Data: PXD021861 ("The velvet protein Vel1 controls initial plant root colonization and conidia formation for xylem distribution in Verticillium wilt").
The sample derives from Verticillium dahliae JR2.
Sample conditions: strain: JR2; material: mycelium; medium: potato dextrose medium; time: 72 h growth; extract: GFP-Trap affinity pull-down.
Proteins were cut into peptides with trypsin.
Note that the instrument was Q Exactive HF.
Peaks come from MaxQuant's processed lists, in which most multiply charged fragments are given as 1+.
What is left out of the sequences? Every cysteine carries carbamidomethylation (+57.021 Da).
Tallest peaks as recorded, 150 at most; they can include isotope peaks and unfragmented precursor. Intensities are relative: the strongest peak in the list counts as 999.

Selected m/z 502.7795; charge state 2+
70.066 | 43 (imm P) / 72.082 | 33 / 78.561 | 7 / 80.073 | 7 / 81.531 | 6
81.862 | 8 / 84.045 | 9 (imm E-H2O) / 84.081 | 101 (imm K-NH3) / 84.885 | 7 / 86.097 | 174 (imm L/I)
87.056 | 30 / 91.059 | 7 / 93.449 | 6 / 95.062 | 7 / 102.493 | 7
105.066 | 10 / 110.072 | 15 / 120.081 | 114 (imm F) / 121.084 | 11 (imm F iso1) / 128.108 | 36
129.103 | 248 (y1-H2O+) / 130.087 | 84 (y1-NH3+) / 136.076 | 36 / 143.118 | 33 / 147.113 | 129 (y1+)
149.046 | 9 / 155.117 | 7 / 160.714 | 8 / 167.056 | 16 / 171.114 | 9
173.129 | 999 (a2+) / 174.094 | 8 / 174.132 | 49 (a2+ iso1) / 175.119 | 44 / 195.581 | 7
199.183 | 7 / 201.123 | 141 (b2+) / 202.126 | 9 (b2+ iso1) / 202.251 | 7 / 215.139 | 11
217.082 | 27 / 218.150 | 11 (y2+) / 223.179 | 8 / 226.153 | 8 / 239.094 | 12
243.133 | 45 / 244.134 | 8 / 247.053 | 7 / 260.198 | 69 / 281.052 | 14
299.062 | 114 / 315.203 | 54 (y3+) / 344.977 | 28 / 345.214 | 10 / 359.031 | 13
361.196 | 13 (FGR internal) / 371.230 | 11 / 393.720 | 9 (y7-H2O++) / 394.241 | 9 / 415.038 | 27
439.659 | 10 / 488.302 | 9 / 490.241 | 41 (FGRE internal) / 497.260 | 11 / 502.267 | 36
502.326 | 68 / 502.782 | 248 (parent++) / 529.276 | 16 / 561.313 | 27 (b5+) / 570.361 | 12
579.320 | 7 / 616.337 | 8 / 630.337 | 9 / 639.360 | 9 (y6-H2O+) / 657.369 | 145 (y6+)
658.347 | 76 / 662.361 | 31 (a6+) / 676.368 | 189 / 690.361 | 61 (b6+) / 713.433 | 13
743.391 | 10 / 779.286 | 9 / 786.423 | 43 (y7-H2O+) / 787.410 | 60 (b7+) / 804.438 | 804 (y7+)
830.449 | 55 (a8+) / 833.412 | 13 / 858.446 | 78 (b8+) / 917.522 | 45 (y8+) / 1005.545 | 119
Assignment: SIFGREPAK (prob. 99%)
PTMs: none
Formula: C45H73N13O13
Monoisotopic mass: 1003.5451 Da
Protein's organism: Verticillium dahliae
Neutral mass: 1003.544 Da
Residues whose order the peaks leave open: G4-R5